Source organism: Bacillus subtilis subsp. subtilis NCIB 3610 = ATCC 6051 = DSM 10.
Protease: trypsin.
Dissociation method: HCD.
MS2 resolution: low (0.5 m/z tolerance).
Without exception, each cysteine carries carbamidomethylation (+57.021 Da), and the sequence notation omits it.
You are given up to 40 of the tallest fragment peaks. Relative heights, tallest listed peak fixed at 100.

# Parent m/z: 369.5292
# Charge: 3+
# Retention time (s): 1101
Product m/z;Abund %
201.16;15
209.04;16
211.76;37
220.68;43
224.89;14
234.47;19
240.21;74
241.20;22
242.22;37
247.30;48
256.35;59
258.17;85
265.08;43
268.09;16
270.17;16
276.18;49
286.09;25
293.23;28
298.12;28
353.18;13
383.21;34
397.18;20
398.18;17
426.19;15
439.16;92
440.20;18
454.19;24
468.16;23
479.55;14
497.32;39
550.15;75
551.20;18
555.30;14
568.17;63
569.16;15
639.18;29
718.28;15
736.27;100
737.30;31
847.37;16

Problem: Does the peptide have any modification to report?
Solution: No, there is none to report.

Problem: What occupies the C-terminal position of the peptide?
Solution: The residue is lysine (K).

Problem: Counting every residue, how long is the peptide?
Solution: 9 residues long.

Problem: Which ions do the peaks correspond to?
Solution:
- y6, 736.27
- y3, 439.16
- y4, 568.17
- y2, 276.18
- y8 2+, 497.32
- b2, 242.22
- y6 isotope, 737.30
- y5, 639.18
- b4, 468.16
- b4 2+, 234.47
- y3 isotope, 440.20
- b5 2+, 270.17
- y4 isotope, 569.16
- b3-H2O, 353.18

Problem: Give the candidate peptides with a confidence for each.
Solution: IKEPAEYEK 0.99